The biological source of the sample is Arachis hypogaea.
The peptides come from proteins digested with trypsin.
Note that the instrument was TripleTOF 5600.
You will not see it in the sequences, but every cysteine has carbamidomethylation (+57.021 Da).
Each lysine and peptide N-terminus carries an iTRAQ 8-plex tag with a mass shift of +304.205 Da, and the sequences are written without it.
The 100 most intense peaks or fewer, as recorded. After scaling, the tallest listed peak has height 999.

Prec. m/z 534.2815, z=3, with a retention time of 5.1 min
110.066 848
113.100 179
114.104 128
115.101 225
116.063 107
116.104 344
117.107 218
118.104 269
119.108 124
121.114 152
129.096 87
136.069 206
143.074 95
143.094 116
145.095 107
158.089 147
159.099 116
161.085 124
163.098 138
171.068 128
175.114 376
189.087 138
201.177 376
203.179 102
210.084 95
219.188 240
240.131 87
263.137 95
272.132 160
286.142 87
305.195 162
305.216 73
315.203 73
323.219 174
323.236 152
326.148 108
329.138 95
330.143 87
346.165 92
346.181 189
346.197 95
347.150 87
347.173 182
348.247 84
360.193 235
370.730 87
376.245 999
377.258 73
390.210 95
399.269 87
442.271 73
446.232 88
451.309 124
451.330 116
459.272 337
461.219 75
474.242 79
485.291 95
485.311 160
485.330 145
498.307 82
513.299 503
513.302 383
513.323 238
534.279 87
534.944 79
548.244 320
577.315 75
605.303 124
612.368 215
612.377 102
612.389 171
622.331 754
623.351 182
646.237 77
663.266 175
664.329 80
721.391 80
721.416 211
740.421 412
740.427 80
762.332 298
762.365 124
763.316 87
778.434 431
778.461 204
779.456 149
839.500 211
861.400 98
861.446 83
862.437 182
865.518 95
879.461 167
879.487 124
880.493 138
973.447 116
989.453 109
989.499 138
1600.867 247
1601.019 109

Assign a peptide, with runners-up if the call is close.
#1 AHVQVVDSNGDR (confidence 99%)

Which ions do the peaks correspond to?
114.104 tag reporter
116.104 tag reporter
117.107 tag reporter
118.104 tag reporter
119.108 tag reporter
121.114 tag reporter
158.089 y1-NH3
272.132 y2-H2O
347.173 y3
348.247 a1
376.245 b1
461.219 y4
485.311 a2
513.302 b2
534.279 prec 3+
548.244 y5
612.377 b3
646.237 y6-NH3
663.266 y6
740.427 b4
762.332 y7
839.500 b5
861.400 y8
989.453 y9